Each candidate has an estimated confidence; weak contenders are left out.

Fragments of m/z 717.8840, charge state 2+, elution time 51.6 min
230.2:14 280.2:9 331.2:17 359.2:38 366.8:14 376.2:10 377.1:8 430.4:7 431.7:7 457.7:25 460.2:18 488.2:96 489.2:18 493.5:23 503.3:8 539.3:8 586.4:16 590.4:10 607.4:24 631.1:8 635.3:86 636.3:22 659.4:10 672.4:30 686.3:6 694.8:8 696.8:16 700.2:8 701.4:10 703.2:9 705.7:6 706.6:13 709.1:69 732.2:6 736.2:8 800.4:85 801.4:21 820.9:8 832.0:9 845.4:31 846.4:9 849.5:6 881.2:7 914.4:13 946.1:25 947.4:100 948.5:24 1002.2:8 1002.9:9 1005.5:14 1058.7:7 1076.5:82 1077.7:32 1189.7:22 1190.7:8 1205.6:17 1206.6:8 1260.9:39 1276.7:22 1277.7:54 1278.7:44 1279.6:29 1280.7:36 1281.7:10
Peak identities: 331.2 [a1] | 359.2 [y3 or b1] | 430.4 [y4] | 460.2 [a2] | 488.2 [b2] | 489.2 [b2+i] | 590.4 [y5] | 607.4 [a3] | 635.3 [b3] | 636.3 [b3+i] | 686.3 [y6-NH3] | 709.1 [precursor-H2O(2+)] | 732.2 [b4] | 800.4 [y7] | 801.4 [y7+i] | 845.4 [b5] | 846.4 [b5+i] | 947.4 [y8] | 948.5 [y8+i] | 1005.5 [b6] | 1076.5 [y9] | 1077.7 [y9+i] | 1189.7 [b8] | 1190.7 [b8+i]
Call: [+229.1629]-EEFPLC[+57.0215]ALAR [99%]
PTMs: a TMT 6/10/11-plex tag on the N-terminus and carbamidomethylation on C6
Theoretical neutral mass: 1433.7540 Da
Matched intensity: 58%
Bonds covered: 7 of 9
Order not fixed by the main ion series: A7-L8, A9-R10

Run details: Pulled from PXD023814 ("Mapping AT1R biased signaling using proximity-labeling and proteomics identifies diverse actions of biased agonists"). The sample was taken from Homo sapiens. Experimental condition: material: cells (streptavidin-enriched proximity-labeled proteins); genotype: doxycycline-inducible AT1R-APEX overexpression; extract: biotin-streptavidin enrichment; method: TMT multiplexed labeling, Orbitrap. enzyme=trypsin. Fragmentation = CID. Expect fragment mass errors of up to 0.5 m/z.